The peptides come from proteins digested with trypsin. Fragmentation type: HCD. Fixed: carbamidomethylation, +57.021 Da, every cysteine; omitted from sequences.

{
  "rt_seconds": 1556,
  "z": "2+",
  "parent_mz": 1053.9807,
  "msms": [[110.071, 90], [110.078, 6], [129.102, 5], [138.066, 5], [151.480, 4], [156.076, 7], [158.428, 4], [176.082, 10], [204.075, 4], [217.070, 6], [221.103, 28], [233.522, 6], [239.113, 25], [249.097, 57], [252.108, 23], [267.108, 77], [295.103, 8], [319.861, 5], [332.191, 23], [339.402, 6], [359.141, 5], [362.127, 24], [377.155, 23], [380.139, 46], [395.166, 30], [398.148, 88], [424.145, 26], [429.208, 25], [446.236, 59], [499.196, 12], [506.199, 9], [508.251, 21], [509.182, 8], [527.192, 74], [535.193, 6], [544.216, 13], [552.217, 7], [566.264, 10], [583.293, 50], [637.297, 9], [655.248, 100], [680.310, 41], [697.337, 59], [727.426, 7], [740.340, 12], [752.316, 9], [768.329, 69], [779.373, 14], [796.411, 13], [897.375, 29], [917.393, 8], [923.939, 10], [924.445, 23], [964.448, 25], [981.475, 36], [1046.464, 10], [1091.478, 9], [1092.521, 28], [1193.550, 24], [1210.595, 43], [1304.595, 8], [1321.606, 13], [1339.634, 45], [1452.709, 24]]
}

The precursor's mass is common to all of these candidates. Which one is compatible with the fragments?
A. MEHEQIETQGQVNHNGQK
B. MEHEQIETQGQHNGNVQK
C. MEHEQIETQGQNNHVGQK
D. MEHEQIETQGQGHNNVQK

Option A, MEHEQIETQGQVNHNGQK. A count of matched b and y ions gives 15 for A, 11 for B, 12 for C and 11 for D.

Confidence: 0.99
Fragment matches:
655.248: b5
110.071: immonium H
398.148: b3
267.108: int. EH
527.192: b4
768.329: b6
446.236: y4
697.337: y6
249.097: int. EH-H2O
583.293: y5
380.139: b3-H2O
1339.634: y12
1210.595: y11
680.310: y6-NH3
981.475: y9
395.166: int. HEQ
897.375: b7
1092.521: y10-NH3
239.113: int. EH-CO
964.448: y9-NH3
429.208: y4-NH3
1452.709: y13
1193.550: y11-NH3
252.108: int. NH
377.155: int. HEQ-H2O
332.191: y3
508.251: int. HEQI
779.373: y7-NH3
1321.606: y12-H2O
796.411: y7
740.340: a6
499.196: a4
566.264: y5-NH3
923.939: y16++
509.182: b4-H2O
129.102: y1-H2O